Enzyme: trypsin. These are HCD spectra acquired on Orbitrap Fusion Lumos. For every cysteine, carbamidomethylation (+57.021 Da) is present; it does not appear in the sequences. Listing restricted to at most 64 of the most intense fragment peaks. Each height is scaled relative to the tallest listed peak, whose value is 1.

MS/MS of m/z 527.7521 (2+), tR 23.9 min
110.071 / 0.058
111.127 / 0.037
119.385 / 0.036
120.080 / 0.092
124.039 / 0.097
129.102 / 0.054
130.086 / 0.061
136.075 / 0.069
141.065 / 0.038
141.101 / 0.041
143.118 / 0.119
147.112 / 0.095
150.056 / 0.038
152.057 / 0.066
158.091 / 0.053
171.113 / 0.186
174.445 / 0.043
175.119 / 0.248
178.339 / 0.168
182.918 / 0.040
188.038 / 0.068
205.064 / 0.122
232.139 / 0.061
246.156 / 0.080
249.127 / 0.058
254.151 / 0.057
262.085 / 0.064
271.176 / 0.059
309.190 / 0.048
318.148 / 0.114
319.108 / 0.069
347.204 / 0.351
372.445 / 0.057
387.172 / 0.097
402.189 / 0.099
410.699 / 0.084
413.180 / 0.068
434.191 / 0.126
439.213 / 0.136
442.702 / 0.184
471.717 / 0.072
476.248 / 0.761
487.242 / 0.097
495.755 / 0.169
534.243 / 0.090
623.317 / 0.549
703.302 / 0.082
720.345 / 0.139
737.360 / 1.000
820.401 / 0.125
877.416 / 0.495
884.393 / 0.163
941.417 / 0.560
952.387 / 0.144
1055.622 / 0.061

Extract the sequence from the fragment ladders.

The precursor at m/z 527.7521 with charge 2+ has a neutral mass of 1053.490 Da.

Series: y; read from: C-terminus; start: water plus a proton (19.018):
y1 175.119: +156.101 = R
y2 246.156: +71.037 = A
y3 347.204: +101.048 = T
y4 476.248: +129.044 = E
y5 623.317: +147.069 = F
y6 737.360: +114.043 = N
y7 884.393: +147.033 = M(+15.99)
y8 941.417: +57.024 = G
Intact peptide (MH+) less the final y ion: 113.08 = L/I

b ladder, read from the N-terminal end, beginning with a proton (1.007):
b2 171.113: +170.106 = a gap consistent with A + V, or G + L/I
b3 318.148: +147.035 = M(+15.99)

The sequence assigned to this spectrum is LGM(ox)NFETAR, and its computed mass is 1053.491 Da. The masses do not tell L from I, so that choice is not read from the ladders.

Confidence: 0.99
Peak assignments:
120.080  Imm-F
143.118  a_2
158.091  y_1-NH3
171.113  b_2
175.119  y_1
205.064  int GM(ox)
246.156  y_2
254.151  b_3-CH4SO
262.085  int M(ox)N
318.148  b_3
319.108  int GM(ox)N
347.204  y_3
410.699  y_7-CH4SO 2+
434.191  y_7-NH3 2+
442.702  y_7 2+
476.248  y_4
495.755  precursor-CH4SO 2+
623.317  y_5
737.360  y_6
820.401  y_7-CH4SO
877.416  y_8-CH4SO
884.393  y_7
941.417  y_8